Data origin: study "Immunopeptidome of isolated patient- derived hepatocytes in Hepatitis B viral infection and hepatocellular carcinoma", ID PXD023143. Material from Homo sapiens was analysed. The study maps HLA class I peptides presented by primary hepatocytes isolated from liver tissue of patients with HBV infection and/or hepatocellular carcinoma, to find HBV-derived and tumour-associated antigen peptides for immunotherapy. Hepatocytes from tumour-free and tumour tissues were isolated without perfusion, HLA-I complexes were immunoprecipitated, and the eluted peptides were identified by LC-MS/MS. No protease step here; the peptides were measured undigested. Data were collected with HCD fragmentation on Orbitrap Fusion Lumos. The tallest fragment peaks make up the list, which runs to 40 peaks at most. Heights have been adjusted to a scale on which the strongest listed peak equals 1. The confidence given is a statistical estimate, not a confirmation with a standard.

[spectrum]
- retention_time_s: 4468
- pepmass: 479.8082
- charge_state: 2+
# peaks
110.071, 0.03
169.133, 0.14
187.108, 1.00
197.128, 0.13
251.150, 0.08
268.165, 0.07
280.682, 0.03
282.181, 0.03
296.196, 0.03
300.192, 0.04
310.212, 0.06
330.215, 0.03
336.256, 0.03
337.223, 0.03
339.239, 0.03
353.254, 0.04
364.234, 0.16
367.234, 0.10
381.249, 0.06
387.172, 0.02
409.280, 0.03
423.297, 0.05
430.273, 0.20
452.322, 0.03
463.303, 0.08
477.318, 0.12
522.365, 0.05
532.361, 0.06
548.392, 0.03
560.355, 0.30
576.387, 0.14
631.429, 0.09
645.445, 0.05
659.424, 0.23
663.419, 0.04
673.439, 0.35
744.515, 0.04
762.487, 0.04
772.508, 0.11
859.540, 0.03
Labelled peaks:
m/z 187.108: y2
m/z 300.192: y3
m/z 663.419: y6
m/z 762.487: y7
m/z 859.540: y8
m/z 430.273: y8(2+)
m/z 197.128: b2
m/z 296.196: b3
m/z 409.280: b4
m/z 522.365: b5
m/z 659.424: b6
m/z 330.215: b6(2+)
m/z 772.508: b7
m/z 282.181: y3-H2O
m/z 169.133: a2
m/z 631.429: a6
m/z 744.515: a7
m/z 251.150: int(LH)
m/z 310.212: int(PVL)
m/z 364.234: int(LLH)
m/z 423.297: int(PVLL)
m/z 463.303: int(VLLH)
m/z 477.318: int(LLHI)
m/z 560.355: int(PVLLH)
m/z 673.439: int(PVLLHI)
m/z 110.071: immonium H
Interpretation: VPVLLHIPA, 0.99
Mods: none; Chemical formula: C47H79N11O10; Monoisotopic mass: 957.6011 Da; Error: +0.7 ppm; Share of listed intensity explained: 83%; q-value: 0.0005; Protein: Cytochrome P450 2D6 (CYP2D6, P10635); Location: 227-235; Species: Homo sapiens; Observed mass: 957.602 Da